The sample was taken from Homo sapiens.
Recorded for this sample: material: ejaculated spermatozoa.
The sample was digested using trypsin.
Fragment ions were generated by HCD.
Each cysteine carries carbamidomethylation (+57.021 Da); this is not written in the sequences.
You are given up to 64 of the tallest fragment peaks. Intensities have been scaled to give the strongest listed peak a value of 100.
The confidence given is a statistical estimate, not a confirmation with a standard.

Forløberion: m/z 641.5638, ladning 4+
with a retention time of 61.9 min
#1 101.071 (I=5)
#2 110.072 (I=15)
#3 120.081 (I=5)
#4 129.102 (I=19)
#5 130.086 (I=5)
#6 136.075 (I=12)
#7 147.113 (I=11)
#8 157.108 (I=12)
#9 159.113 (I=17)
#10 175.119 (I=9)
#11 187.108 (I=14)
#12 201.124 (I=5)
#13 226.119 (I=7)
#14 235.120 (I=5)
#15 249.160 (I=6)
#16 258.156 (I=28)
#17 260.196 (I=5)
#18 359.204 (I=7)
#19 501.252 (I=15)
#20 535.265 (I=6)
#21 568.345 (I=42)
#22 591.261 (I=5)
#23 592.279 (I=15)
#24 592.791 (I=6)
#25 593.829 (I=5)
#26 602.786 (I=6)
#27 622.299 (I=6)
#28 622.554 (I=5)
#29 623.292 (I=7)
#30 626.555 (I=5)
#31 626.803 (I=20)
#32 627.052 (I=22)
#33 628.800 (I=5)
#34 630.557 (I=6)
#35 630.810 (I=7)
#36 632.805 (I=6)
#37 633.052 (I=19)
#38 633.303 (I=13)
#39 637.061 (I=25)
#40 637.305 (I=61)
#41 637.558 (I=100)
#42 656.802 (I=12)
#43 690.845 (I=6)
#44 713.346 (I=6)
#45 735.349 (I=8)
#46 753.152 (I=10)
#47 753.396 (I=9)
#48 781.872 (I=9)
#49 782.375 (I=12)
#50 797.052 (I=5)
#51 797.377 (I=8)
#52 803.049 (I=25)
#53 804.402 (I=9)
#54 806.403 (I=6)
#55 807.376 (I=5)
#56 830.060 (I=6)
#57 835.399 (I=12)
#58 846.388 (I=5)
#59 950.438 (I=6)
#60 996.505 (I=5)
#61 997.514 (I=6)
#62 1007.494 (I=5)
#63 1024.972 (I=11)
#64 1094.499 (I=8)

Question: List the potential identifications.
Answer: RPFWREEHIEGGHSNTDRPSR, very strong

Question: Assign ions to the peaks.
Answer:
immonium H: 110.072
immonium F: 120.081
y1-H2O: 157.108
y1: 175.119
y4^2+: 258.156
y3: 359.204
b7^2+: 501.252
y9^2+: 535.265
y11^2+: 592.279
prec-H2O^4+: 637.061
prec-NH3^4+: 637.305
prec-NH3^4+ 13C: 637.558
y12^2+: 656.802
b10^2+: 690.845
y13^2+: 713.346
y14^2+: 781.872
y14^2+ 13C: 782.375
b20^3+: 797.052
y20^3+: 803.049
y15^2+: 846.388
b17^2+: 1024.972
b18-NH3^2+: 1094.499

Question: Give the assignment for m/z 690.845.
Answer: It is b10^2+ at m/z 690.845: the first 10 residues (RPFWREEHIE), charge 2+.